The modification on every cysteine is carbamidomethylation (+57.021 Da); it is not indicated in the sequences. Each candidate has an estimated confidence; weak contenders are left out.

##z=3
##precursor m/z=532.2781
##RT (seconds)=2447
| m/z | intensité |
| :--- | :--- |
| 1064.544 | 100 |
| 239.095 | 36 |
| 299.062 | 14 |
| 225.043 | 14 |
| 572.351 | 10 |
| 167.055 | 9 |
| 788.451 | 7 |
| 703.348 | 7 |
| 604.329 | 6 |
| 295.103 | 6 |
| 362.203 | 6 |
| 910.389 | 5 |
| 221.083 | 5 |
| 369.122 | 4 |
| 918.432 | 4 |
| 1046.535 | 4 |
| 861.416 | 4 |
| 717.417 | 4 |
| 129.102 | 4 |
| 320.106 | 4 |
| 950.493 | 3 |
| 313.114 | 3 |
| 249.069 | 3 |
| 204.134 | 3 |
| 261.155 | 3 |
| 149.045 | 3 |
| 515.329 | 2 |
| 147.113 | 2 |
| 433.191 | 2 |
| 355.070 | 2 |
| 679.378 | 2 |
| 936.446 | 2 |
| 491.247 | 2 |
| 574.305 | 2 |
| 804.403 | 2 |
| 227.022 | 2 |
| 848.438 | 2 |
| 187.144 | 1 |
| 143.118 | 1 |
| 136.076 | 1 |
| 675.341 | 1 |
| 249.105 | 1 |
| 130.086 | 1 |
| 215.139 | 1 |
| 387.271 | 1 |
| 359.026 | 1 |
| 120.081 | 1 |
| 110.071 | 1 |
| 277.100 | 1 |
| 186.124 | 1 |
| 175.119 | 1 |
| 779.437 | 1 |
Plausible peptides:
#1 GLDDHESVGIGGAIVR | probable
Mods: none
Chemical formula: C67H111N21O24
Calculated monoisotopic mass: 1593.8111 Da
Precursor error: +0.9 ppm
Share of listed intensity explained: 7%
Protein match: 1,4-dihydroxy-2-naphthoate octaprenyltransferase (menA, A0A641AA84)
Location: 79-94
Species: Staphylococcus aureus
Neutral mass: 1593.812 Da
Residues whose order the peaks leave open: G1-G9, G12-A13, I14-V15
Ions assigned: y1 at 175.12, y3 at 387.27, y5 at 515.33, y6 at 572.35, b9 at 910.39, a2 at 143.12, immonium H at 110.07

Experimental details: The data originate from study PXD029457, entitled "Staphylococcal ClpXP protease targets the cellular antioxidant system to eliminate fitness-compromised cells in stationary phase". Biological source: Staphylococcus aureus. Digestion: trypsin. The instrument was Orbitrap Fusion Lumos.